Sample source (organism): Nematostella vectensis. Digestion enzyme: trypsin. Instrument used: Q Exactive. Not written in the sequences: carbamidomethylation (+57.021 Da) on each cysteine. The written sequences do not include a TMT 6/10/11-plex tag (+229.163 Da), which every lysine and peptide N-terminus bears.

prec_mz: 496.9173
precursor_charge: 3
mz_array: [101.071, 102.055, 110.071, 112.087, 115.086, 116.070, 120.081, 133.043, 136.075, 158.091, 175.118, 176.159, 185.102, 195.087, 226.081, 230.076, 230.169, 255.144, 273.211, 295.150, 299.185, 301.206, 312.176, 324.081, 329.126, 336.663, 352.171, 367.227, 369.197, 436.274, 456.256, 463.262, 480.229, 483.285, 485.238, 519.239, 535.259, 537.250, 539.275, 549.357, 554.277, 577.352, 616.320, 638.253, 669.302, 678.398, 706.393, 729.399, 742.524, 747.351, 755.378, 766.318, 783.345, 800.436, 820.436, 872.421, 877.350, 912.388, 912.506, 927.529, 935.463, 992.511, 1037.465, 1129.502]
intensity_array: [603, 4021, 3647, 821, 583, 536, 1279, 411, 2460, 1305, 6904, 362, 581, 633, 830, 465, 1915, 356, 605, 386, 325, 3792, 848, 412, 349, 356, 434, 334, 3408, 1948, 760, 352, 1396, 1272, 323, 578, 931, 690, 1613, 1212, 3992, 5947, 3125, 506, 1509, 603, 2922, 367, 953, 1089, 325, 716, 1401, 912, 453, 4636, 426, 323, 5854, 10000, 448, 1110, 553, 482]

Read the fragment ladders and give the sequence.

The precursor m/z of 496.9173 at charge 3+ translates to a neutral mass of 1487.730 Da.

y series read C-terminus first; origin at water plus a proton (19.018):
y1 175.118: +156.100 = R
y2 312.176: +137.058 = H
y3 369.197: +57.021 = G
y5 554.277: +185.080 = a mass that would fit A + N, or G + Q
y6 669.302: +115.025 = tentatively D
y7 783.345: +114.043 = N
y8 912.388: +129.043 = E
Delta (MH+ - last y): 576.35 = residues left unassigned

b series, read from the N-terminus, beginning at a proton (1.007):
b1 301.206: +300.199 = A with the terminal +229.16
b3 577.352: +276.146 = a mass that would fit L/I + Y
b4 706.393: +129.041 = E
b5 820.436: +114.043 = N
b6 935.463: +115.027 = tentatively D

Combined: A(276.146 Da)EN(115.027 Da)(185.080 Da)GHR. These steps give only the mass of each gap.

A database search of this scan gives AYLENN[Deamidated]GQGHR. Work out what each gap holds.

The gap of 276.146 is YL, calculated 276.147.
The gap of 115.027 is N[Deamidated], calculated 115.027.
The gap of 185.080 is GQ, calculated 185.080.
The whole peptide comes to 1487.732 Da, against 1487.730 measured.

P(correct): 0.99
Peaks accounted for: y1+ = 175.118 | y2+ = 312.176 | y3+ = 369.197 | y3++ = 185.102 | y5+ = 554.277 | y6+ = 669.302 | y7+ = 783.345 | y8+ = 912.388 | b1+ = 301.206 | b3+ = 577.352 | b4+ = 706.393 | b5+ = 820.436 | b6+ = 935.463 | y1-NH3+ = 158.091 | y2-NH3+ = 295.150 | y3-NH3+ = 352.171 | y4-NH3+ = 480.229 | y5-NH3+ = 537.250 | y7-NH3+ = 766.318 | a1+ = 273.211 | a2+ = 436.274 | a3+ = 549.357 | a4+ = 678.398 | internal-GH = 195.087 | internal-NN[Deamidated] = 230.076 | Imm-Q = 101.071 | Imm-E = 102.055 | Imm-H = 110.071 | Imm-R-NH3 = 112.087 | Imm-Y = 136.075 | whole tag = 230.169